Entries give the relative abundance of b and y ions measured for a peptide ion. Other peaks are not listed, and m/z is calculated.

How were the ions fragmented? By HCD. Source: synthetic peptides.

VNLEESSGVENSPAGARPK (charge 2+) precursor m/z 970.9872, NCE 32
214.119	100	b2
244.166	31	y2
327.203	33	b3
400.267	13	y3
456.245	21	b4
528.325	25	y5
585.288	14	b5
599.362	8	y6
672.320	10	b6
678.847	12	y14++
696.415	62	y7
743.368	11	y15++
783.447	27	y8
807.890	13	y16++
864.432	21	y17++
897.490	42	y9
921.453	16	y18++
1026.533	79	y10
1125.601	13	y11
1182.623	53	y12
1269.655	51	y13
1356.687	73	y14
1485.729	43	y15
1614.772	21	y16
1697.809	8	b17
1727.856	10	y17

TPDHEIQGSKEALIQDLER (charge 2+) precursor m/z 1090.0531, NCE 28
175.119	18	y1
417.246	30	y3
451.194	13	b4
532.273	4	y4
580.236	27	b5
660.331	16	y5
693.320	24	b6
773.415	10	y6
821.379	18	b7
864.960	4	y15++
933.489	100	y16++
957.536	15	y8
965.432	4	b9
991.003	55	y17++
1086.579	12	y9
1093.527	12	b10
1214.674	4	y10
1222.570	6	b11
1358.727	22	y12
1406.691	4	b13
1486.786	21	y13
1599.870	7	y14

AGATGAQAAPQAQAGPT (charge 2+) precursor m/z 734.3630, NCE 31
120.066	5	y1
200.103	8	b3
217.118	100	y2
274.140	27	y3
301.151	6	b4
345.177	8	y4
358.172	7	b5
429.209	11	b6
473.235	10	y5
544.273	5	y6
557.268	10	b7
628.305	21	b8
699.342	31	b9
769.384	54	y8
840.421	8	y9
995.490	8	b12
1123.549	5	b13
1194.586	6	b14
1251.608	6	b15

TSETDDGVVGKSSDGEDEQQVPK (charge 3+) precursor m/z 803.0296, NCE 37
147.113	16	y1
189.087	33	b2
244.166	100	y2
318.130	9	b3
343.234	11	y3
471.293	3	y4
599.351	5	y5
723.839	4	y13++
728.394	6	y6
752.350	6	y14++
801.884	6	y15++
805.321	3	b8
843.421	6	y7
937.442	4	y18++
1029.485	9	y9
1144.512	5	y10
1231.544	6	y11
1318.576	11	y12
1503.692	5	y14
1602.761	2	y15

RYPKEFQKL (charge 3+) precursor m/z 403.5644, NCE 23
132.102	32	y1
260.197	27	y2
268.166	3	y4++
273.163	23	b4++
320.172	81	b2
332.687	4	y5++
337.685	47	b5++
411.219	19	b6++
417.224	14	b3
445.261	4	y7++
475.248	16	b7++
535.324	40	y4
539.296	100	b8++
545.319	48	b4
664.366	37	y5
674.362	9	b5
792.461	4	y6
821.430	4	b6
889.514	2	y7
949.489	8	b7

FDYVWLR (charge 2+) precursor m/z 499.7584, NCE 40
175.119	79	y1
263.103	48	b2
288.203	21	y2
426.166	6	b3
474.282	92	y3
573.351	66	y4
736.414	100	y5
851.441	52	y6

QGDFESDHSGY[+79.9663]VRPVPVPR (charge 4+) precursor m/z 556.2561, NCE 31
175.119	9	y1
186.087	2	b2
272.172	5	y2
460.295	2	y8++
468.293	12	y4
481.913	38	y12+++
520.256	17	y13+++
549.266	100	y14+++
592.281	64	y15+++
610.321	33	y10++
641.303	46	y16+++
653.837	80	y11++
664.414	11	y6
679.646	24	y17+++
698.653	27	y18+++
722.366	12	y12++
823.396	9	y14++

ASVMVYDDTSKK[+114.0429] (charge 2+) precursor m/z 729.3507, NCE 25
159.076	3	b2
258.145	16	b3
261.156	8	y1
389.185	27	b4
389.251	5	y2
476.283	6	y3
485.727	2	y7++
488.254	14	b5
535.262	2	y8++
577.330	7	y4
600.782	11	y9++
650.316	7	y10++
651.317	3	b6
692.357	10	y5
693.832	3	y11++
766.344	2	b7
807.384	31	y6
881.371	1	b8
970.448	100	y7
982.419	1	b9
1069.516	42	y8
1197.546	2	b11
1200.557	26	y9
1299.625	2	y10

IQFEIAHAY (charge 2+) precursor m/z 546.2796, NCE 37
182.081	15	y1
231.111	26	y4++
242.150	63	b2
253.118	10	y2
389.218	5	b3
390.177	100	y3
461.214	44	y4
518.261	4	b4
574.298	22	y5
703.341	17	y6
850.409	40	y7
978.468	3	y8

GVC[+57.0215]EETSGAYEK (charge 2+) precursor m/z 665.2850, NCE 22
147.113	4	y1
157.097	6	b2
276.155	4	y2
317.128	15	b3
439.219	6	y3
446.170	5	b4
510.256	2	y4
567.277	8	y5
575.213	6	b5
587.240	100	y10++
636.774	1	y11++
654.309	11	y6
676.261	4	b6
755.357	16	y7
763.293	2	b7
884.400	15	y8
891.351	2	b9
1013.442	19	y9
1054.415	1	b10
1173.473	12	y10
1183.457	2	b11

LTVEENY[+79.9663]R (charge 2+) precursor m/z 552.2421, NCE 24
175.119	13	y1
215.139	42	b2
314.207	2	b3
395.642	5	y5++
418.149	9	y2
443.250	8	b4
445.176	58	y6++
495.700	20	y7++
532.192	18	y3
661.234	34	y4
790.277	81	y5
889.345	100	y6
990.393	26	y7

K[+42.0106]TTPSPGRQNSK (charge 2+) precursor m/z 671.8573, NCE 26
147.113	6	y1
234.145	8	y2
272.160	56	b2
373.208	47	b3
485.757	33	y9++
536.281	54	y10++
557.293	7	b5
654.346	6	b6
786.422	30	y7
873.454	7	y8
970.506	100	y9
1071.554	35	y10

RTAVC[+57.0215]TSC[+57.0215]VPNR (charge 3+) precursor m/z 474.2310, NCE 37
175.119	54	y1
193.611	6	y3++
289.162	10	y2
329.193	37	b3
386.215	100	y3
428.262	70	b4
485.283	26	y4
588.292	17	b5
645.314	51	y5
689.340	8	b6
732.346	32	y6
776.372	6	b7
833.393	16	y7
936.403	10	b8